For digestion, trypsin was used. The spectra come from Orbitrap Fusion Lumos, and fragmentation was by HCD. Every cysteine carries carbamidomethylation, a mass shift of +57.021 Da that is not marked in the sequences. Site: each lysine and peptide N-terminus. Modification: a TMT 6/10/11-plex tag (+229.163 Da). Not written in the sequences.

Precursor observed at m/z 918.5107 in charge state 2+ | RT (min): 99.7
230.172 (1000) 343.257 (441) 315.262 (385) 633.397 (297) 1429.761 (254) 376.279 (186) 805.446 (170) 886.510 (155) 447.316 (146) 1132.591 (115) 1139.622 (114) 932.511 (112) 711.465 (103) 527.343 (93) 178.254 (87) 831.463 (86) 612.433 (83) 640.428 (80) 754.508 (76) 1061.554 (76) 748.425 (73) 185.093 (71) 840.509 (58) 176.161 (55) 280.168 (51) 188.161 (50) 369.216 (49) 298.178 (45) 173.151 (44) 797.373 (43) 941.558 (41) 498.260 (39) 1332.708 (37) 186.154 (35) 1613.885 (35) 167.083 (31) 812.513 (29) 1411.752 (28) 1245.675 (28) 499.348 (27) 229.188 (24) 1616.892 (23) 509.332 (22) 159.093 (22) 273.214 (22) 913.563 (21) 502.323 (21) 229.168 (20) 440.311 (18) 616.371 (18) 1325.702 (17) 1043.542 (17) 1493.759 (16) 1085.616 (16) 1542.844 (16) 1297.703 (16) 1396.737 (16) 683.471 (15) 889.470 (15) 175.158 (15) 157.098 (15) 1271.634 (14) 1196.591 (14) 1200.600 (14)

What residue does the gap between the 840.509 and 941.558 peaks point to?
Observed 101.049, residue mass 101.048, matched to threonine (T).

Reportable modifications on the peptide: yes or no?
Yes, report oxidation on M8.

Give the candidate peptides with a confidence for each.
1) LPSIAETM[Oxidation]DWAK (firm)

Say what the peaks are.
159.093 -> imm W | 230.172 -> tag ion | 280.168 -> internal-PSI-H2O | 298.178 -> internal-PSI | 315.262 -> a1 | 343.257 -> b1 | 369.216 -> internal-PSIA | 376.279 -> y1 | 440.311 -> b2 | 447.316 -> y2 | 498.260 -> internal-PSIAE | 499.348 -> a3 | 509.332 -> b3-H2O | 527.343 -> b3 | 612.433 -> a4 | 616.371 -> y3-NH3 | 633.397 -> y3 | 640.428 -> b4 | 683.471 -> a5 | 711.465 -> b5 | 748.425 -> y4 | 812.513 -> a6 | 831.463 -> y5-CH4SO | 840.509 -> b6 | 886.510 -> p-CH4SO²⁺ | 913.563 -> a7 | 932.511 -> y6-CH4SO | 941.558 -> b7 | 1061.554 -> y7-CH4SO | 1132.591 -> y8-CH4SO | 1139.622 -> b9-CH4SO | 1196.591 -> y8 | 1245.675 -> y9-CH4SO | 1325.702 -> b10-CH4SO | 1332.708 -> y10-CH4SO | 1396.737 -> b11-CH4SO | 1429.761 -> y11-CH4SO | 1493.759 -> y11

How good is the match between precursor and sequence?
The calculated value is m/z 918.5025, and the resulting error is +8.9 ppm.

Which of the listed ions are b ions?
b1, b2, b3, b4, b5, b6 and b7.

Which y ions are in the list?
y1, y2, y3, y4, y8 and y11.